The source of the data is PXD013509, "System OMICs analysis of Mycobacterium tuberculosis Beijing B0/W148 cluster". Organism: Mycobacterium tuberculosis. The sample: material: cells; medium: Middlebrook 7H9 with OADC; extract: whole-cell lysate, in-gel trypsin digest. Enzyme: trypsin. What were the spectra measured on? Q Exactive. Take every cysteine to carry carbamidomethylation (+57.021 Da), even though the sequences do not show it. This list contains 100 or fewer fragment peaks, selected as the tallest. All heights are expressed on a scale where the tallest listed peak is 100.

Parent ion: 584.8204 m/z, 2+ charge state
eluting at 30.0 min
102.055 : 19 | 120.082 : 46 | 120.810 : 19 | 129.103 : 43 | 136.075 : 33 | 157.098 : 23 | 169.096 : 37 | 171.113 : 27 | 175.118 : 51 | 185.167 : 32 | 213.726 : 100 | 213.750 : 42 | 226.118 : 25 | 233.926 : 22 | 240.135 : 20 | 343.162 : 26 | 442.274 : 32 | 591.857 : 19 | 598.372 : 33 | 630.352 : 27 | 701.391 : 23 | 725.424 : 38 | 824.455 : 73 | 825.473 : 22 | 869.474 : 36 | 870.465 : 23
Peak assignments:
y1+ 175.118
y6+ 630.352
y7+ 701.391
y9+ 869.474
b2+ 171.113
Imm-E 102.055
Call: LGEPAAGELGVR
Estimated probability: 0.90
PTMs: none; Intensity explained: 21%; Cleavages seen: 5 of 11; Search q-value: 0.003; Taxon: Mycobacterium tuberculosis